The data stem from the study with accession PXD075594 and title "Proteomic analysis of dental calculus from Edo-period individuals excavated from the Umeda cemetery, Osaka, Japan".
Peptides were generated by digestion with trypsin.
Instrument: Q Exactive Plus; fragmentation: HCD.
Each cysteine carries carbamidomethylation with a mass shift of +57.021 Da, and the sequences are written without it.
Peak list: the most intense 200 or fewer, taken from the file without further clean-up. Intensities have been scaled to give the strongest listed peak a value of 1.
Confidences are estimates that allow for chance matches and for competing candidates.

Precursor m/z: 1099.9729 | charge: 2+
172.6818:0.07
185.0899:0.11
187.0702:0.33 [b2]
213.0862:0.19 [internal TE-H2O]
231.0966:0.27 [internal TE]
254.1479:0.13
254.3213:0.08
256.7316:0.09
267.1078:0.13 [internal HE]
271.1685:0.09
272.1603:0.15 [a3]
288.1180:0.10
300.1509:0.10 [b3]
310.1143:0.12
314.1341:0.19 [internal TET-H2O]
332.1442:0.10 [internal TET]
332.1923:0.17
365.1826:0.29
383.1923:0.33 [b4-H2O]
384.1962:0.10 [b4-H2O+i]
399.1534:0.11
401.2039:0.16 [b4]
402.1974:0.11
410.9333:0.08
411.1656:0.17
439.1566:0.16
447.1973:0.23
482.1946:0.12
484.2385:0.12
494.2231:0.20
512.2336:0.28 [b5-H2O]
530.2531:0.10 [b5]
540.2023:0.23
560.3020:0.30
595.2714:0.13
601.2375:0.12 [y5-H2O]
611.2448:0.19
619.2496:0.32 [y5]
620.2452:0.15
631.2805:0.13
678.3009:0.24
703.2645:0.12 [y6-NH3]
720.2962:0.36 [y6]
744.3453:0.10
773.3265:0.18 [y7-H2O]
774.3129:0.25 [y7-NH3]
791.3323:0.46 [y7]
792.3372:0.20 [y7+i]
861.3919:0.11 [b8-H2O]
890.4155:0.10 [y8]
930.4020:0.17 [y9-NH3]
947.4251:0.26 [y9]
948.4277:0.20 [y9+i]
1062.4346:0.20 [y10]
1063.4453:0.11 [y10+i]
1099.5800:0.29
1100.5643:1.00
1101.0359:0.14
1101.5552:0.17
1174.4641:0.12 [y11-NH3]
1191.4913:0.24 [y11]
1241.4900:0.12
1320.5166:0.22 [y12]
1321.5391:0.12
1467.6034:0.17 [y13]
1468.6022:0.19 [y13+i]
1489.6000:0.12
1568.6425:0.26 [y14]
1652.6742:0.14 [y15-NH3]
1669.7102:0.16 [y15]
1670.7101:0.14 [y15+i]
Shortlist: {"EGLTETTFEEDGVATGNHEY": 0.99}
Chemical formula: C93H135N23O39 | Matched intensity: 55%